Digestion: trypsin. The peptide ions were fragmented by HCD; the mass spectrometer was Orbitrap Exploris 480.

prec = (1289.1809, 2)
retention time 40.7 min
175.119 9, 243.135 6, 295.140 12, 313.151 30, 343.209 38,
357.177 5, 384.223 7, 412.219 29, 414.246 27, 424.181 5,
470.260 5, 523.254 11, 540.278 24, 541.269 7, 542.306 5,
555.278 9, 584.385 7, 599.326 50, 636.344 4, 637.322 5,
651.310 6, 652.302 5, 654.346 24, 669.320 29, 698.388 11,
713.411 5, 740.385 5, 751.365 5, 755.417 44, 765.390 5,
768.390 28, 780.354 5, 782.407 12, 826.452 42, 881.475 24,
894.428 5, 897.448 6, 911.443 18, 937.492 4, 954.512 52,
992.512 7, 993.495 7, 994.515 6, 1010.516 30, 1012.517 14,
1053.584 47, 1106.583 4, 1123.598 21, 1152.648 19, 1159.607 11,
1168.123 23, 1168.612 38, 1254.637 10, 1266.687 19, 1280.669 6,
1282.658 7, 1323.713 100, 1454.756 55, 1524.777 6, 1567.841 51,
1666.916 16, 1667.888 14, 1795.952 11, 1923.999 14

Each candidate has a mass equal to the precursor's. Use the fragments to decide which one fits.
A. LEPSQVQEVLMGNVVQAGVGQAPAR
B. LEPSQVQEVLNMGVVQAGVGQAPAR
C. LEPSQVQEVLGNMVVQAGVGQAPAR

A, peptide LEPSQVQEVLMGNVVQAGVGQAPAR.

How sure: firm, 99%
Matched peaks:
ion	m/z
y1	175.12
y3	343.21
y4	414.25
y5	542.31
y6	599.33
y7	698.39
y8	755.42
y9	826.45
y10	954.51
y11	1053.58
y12	1152.65
y13	1266.69
y14	1323.71
y15	1454.76
y16	1567.84
y17	1666.92
y18	1795.95
y19	1924.00
y23++	1168.12
b2	243.14
b5	555.28
b6	654.35
b7	782.41
b8	911.44
b9	1010.52
b10	1123.60
b11	1254.64
b14	1524.78
y10-NH3	937.49
y23-NH3++	1159.61
b6-NH3	637.32
b8-NH3	894.43
b9-H2O	992.51
b9-NH3	993.50
b10-NH3	1106.58
parent-NH3++	1280.67
int PSQ-H2O	295.14
int PSQ	313.15
int VQE	357.18
int PSQV	412.22
int QEVL	470.26
int PSQVQ	540.28
int PSQVQE	669.32